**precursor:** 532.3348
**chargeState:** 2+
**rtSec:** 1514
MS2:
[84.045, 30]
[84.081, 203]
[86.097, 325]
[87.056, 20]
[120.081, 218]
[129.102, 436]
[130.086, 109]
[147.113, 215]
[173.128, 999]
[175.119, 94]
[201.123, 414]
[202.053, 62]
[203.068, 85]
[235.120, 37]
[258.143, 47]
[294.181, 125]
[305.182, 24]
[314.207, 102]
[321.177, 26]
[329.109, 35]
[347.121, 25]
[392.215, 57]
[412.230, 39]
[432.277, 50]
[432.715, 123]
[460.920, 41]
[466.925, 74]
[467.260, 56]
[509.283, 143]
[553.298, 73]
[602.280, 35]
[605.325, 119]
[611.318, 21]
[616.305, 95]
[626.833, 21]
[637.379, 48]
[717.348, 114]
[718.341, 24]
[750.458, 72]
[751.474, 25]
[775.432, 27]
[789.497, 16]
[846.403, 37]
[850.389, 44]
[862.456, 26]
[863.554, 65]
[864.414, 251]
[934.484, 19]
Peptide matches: {"SLLLKPHQK": "high, 99%"}
Molecular formula: C49H86N14O12
Mass error: +0.1 ppm
From protein: Serine/threonine-protein kinase PLK1 (Plk1, Q07832)
Protein's organism: Mus musculus
Measured neutral mass: 1062.655 Da
Fragment matches: 173.128 [a2]; 129.102 [y1-H2O]; 201.123 [b2]; 86.097 [L/I immonium]; 147.113 [y1]; 84.081 [K-NH3 immonium]; 509.283 [y4]; 130.086 [y1-NH3]; 314.207 [b3]; 750.458 [y6]; 432.277 [y7^2]; 637.379 [y5]; 258.143 [y2-NH3]; 412.230 [y3]; 235.120 [int PH]; 84.045 [Q-NH3 immonium]; 789.497 [b7]
Likely also present: SIFTSHSSAK/2 at m/z 532.77, with 305.182 [y3]; 392.215 [y4]; 616.305 [y6]; 717.348 [y7]; 864.414 [y8]

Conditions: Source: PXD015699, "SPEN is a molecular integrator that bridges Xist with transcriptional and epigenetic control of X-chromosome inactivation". The sample under study is from Mus musculus. Recorded for this sample: material: nuclear extract; extract: GFP-trap immunoprecipitate. Digestion was done with trypsin. Note that the data were acquired on Q Exactive HF-X with HCD fragmentation.